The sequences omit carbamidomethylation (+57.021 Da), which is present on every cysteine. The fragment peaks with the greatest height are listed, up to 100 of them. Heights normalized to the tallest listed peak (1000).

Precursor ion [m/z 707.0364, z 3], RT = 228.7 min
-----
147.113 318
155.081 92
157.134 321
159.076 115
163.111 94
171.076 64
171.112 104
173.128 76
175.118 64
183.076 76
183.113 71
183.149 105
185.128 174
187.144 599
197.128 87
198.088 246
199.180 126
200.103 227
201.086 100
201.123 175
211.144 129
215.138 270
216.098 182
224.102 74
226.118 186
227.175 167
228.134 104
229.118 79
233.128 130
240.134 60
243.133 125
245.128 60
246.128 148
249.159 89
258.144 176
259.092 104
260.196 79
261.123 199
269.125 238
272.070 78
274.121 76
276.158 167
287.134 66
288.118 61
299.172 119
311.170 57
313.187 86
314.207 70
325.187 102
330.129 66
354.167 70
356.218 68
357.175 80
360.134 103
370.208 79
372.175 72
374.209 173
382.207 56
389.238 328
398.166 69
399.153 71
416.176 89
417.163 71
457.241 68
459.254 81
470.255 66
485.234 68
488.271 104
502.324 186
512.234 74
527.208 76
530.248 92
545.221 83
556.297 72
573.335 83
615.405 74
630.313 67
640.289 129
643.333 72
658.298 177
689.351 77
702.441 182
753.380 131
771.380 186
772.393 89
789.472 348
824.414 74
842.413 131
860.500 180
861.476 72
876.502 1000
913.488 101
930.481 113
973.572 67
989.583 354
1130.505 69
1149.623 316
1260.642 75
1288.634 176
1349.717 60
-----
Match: GASAEELLAQCLSSSLLLEK
P(correct): 99%
Next best: none in contention
Mods: only the fixed ones
Elemental formula: C90H155N23O33S
Calculated mass: 2118.0878 Da
Intensity explained: 63%
Bond coverage: 17 of 19
Taxon: Homo sapiens
Observed mass: 2118.087 Da
Order taken from the database: G1-S3
Peak assignments:
ion	m/z
y1 +K	147.11
y2 +E	276.16
y3 +L	389.24
y4 +L	502.32
y5 +L	615.41
y6 +S	702.44
y7 +S	789.47
y8 +S	876.50
y9 +L	989.58
y10 +C	1149.62
b3 +GAS	216.10
b4 +A	287.13
b5 +E	416.18
b6 +E	545.22
b7 +L	658.30
b8 +L	771.38
b9 +A	842.41
b11 +QC	1130.51
y2-H2O	258.14
y11-NH3	1260.64
b3-H2O	198.09
b4-H2O	269.13
b5-H2O	398.17
b6-H2O	527.21
b7-H2O	640.29
b8-H2O	753.38
b9-H2O	824.41
int LA-CO	157.13
int AS	159.08
int LS-CO	173.13
int AE-H2O	183.08
int LS-H2O	183.11
int LA	185.13
int LL-CO	199.18
int AQ	200.10
int AE	201.09
int LS	201.12
int EL-CO	215.14
int LL	227.18
int EL	243.13
int CL-CO	246.13
int EE	259.09
int CL	274.12
int SAE	288.12
int LAQ	313.19
int SLL	314.21
int AEE	330.13
int EEL-H2O	354.17
int ELL	356.22
int AQC	360.13
int EEL	372.18
int SAEE	417.16

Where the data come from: The sample was obtained from Homo sapiens. Experimental condition: material: cell line; strain: OVSAHO. Proteins were cut into peptides with trypsin. Fragmentation used: HCD.